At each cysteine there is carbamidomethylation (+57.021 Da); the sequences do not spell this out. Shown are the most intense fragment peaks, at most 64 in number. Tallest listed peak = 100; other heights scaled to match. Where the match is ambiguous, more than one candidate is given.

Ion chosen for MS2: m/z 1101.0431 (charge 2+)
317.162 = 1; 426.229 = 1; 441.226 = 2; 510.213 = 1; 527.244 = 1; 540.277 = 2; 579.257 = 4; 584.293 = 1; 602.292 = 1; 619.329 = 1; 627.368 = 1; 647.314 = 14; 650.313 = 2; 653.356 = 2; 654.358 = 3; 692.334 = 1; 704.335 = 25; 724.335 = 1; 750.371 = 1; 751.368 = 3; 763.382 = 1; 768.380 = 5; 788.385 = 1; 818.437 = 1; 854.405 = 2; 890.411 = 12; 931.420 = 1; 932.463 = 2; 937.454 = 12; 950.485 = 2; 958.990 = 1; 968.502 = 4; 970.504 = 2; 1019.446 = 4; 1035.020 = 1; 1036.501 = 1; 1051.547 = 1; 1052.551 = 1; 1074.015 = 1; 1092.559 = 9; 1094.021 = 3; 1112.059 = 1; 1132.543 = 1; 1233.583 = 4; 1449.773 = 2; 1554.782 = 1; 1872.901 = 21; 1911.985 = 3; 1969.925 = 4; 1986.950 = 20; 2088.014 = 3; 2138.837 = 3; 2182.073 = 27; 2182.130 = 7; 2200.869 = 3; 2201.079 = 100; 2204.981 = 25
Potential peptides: {"ITNPNLDSLTLEWGPPYDR": "99%"}
Mods: none; Elemental formula: C99H149N25O32; Monoisotopic mass: 2200.0800 Da; Precursor error: -3.8 ppm; Explained intensity: 64%; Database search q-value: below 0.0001; Stretches of unproven order: S8-L9, P15-R19
Assignments:
317.162 = 1 [unknown]; 426.229 = 1 [b4]; 441.226 = 2 [unknown]; 510.213 = 1 [unknown]; 527.244 = 1 [internal PNLDS]; 540.277 = 2 [b5]; 579.257 = 4 [unknown]; 584.293 = 1 [unknown]; 602.292 = 1 [unknown]; 619.329 = 1 [unknown]; 627.368 = 1 [unknown]; 647.314 = 14 [y5]; 650.313 = 2 [unknown]; 653.356 = 2 [b6]; 654.358 = 3 [unknown]; 692.334 = 1 [unknown]; 704.335 = 25 [y6]; 724.335 = 1 [unknown]; 750.371 = 1 [b7-H2O]; 751.368 = 3 [b7-NH3]; 763.382 = 1 [unknown]; 768.380 = 5 [b7]; 788.385 = 1 [unknown]; 818.437 = 1 [unknown]; 854.405 = 2 [unknown]; 890.411 = 12 [y7]; 931.420 = 1 [unknown]; 932.463 = 2 [unknown]; 937.454 = 12 [unknown]; 950.485 = 2 [b9-H2O]; 958.990 = 1 [unknown]; 968.502 = 4 [b9]; 970.504 = 2 [unknown]; 1019.446 = 4 [y8]; 1035.020 = 1 [unknown]; 1036.501 = 1 [unknown]; 1051.547 = 1 [b10-H2O]; 1052.551 = 1 [b10-H2O isotope]; 1074.015 = 1 [unknown]; 1092.559 = 9 [unknown]; 1094.021 = 3 [unknown]; 1112.059 = 1 [unknown]; 1132.543 = 1 [y9]; 1233.583 = 4 [y10]; 1449.773 = 2 [unknown]; 1554.782 = 1 [b14]; 1872.901 = 21 [y16]; 1911.985 = 3 [unknown]; 1969.925 = 4 [y17-NH3]; 1986.950 = 20 [y17]; 2088.014 = 3 [y18]; 2138.837 = 3 [unknown]; 2182.073 = 27 [unknown]; 2182.130 = 7 [unknown]; 2200.869 = 3 [unknown]; 2201.079 = 100 [precursor]; 2204.981 = 25 [unknown]

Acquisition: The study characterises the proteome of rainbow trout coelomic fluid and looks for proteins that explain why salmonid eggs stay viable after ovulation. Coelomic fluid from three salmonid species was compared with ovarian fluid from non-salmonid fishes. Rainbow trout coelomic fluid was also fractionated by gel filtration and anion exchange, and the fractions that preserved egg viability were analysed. Protein digestion was performed with trypsin. Mass spectrometer used: timsTOF Pro.